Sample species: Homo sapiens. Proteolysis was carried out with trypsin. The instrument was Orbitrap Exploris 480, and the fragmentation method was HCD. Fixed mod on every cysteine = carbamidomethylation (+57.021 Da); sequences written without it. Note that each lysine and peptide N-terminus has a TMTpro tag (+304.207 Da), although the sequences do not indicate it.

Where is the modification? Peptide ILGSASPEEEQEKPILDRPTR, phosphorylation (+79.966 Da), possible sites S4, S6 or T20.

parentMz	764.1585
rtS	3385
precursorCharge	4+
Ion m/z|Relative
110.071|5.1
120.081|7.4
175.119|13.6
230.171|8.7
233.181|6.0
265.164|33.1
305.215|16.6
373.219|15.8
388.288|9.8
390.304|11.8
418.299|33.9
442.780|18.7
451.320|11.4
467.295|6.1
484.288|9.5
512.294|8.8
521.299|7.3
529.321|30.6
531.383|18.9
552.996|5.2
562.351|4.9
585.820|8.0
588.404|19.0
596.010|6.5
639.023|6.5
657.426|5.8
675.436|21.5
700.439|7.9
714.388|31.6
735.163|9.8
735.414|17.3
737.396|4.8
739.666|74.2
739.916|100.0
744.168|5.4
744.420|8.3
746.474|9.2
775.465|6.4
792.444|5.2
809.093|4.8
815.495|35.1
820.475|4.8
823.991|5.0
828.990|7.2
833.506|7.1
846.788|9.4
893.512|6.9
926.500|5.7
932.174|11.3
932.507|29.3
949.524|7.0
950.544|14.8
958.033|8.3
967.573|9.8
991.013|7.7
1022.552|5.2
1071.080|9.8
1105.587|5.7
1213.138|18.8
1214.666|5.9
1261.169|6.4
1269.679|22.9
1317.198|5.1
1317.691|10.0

Fits S6, not S4: b(4) at 675.436 and b(5) at 746.474. On the basis of y(4)(2+) at 265.164, y(4) at 529.321 and y(15)(3+) at 714.388, the site that fits is S6, not T20. With the modification at S6, the peptide reads ILGSAS(ph)PEEEQEKPILDRPTR.

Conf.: very high
Peak annotations:
- 175.119: y(1)
- 373.219: y(3)
- 529.321: y(4)
- 265.164: y(4)(2+)
- 967.573: y(8)
- 484.288: y(8)(2+)
- 700.439: y(9)(2+)
- 467.295: y(9)(3+)
- 828.990: y(11)(2+)
- 552.996: y(11)(3+)
- 893.512: y(12)(2+)
- 596.010: y(12)(3+)
- 958.033: y(13)(2+)
- 639.023: y(13)(3+)
- 1022.552: y(14)(2+)
- 1071.080: y(15)(2+)
- 714.388: y(15)(3+)
- 418.299: b(1)
- 531.383: b(2)
- 588.404: b(3)
- 675.436: b(4)
- 746.474: b(5)
- 512.294: y(4)-NH3
- 950.544: y(8)-NH3
- 820.475: y(11)-NH3(2+)
- 949.524: y(13)-NH3(2+)
- 1105.587: y(16)-H3PO4(2+)
- 1213.138: y(19)-H3PO4(2+)
- 1269.679: y(20)-H3PO4(2+)
- 657.426: b(4)-H2O
- 815.495: b(6)-H3PO4
- 390.304: a(1)
- 739.666: precursor-H3PO4(4+)
- 562.351: EK internal
- 305.215: tag ion
- 739.916: precursor-H3PO4(4+)+i